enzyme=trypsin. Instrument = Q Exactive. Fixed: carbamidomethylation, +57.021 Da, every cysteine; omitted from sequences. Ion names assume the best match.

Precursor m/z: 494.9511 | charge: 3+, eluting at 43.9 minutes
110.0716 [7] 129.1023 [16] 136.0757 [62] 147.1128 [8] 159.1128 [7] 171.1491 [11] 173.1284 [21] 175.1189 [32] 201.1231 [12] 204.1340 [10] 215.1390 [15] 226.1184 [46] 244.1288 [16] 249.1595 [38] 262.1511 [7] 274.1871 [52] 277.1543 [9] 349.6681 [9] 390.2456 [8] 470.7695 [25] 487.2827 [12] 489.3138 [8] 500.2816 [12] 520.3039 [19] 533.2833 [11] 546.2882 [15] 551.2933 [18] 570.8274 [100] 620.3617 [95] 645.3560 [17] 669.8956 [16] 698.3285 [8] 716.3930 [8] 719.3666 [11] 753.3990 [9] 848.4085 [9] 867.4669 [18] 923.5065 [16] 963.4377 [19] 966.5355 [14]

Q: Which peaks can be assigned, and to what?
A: 173.1284 int(VT-28), 175.1189 y1, 201.1231 int(VT), 226.1184 b3-18, 244.1288 b3, 274.1871 y2, 470.7695 y8(2+), 500.2816 y4, 520.3039 y9(2+), 570.8274 y10(2+), 620.3617 y11(2+), 669.8956 y12(2+), 753.3990 y6-17, 923.5065 y8-17, 966.5355 b10-17

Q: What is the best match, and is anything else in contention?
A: GSVVTVGINRPEVR, probability 99%
Probable co-eluting peptide: AHGATIM[Oxidation]AAVGDAVGK (3+), giving 147.1128 y1, 204.1340 y2, 546.2882 y6, 551.2933 b6, 645.3560 y7, 698.3285 b7, 716.3930 y8